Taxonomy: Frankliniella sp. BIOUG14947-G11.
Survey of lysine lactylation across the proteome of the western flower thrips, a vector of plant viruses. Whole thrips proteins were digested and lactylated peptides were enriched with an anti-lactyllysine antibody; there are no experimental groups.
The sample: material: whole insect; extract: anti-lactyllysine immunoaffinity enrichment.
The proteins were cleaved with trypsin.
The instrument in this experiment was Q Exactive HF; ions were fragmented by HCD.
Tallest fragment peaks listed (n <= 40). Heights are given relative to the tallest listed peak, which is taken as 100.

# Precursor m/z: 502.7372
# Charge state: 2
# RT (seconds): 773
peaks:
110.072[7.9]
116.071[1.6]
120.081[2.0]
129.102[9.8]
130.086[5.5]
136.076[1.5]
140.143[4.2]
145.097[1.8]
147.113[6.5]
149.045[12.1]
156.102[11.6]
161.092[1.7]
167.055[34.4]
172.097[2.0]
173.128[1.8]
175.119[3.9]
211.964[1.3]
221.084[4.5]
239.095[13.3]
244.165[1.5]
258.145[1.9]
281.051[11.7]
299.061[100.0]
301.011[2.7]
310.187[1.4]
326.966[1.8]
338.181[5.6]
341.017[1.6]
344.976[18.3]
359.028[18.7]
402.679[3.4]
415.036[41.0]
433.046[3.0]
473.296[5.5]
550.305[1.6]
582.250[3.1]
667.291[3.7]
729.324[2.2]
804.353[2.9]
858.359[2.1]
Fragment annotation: 110.072 [H immonium]; 120.081 [F immonium]; 129.102 [y1-H2O]; 130.086 [y1-NH3]; 147.113 [y1]; 173.128 [a1]; 258.145 [y2-H2O]; 310.187 [a2]; 338.181 [b2]; 402.679 [y6++]; 582.250 [b4]; 667.291 [y5]; 729.324 [b5]; 804.353 [y6]; 858.359 [b6]
Candidate: K[Lactyl]HEDFEK, tentative, 40%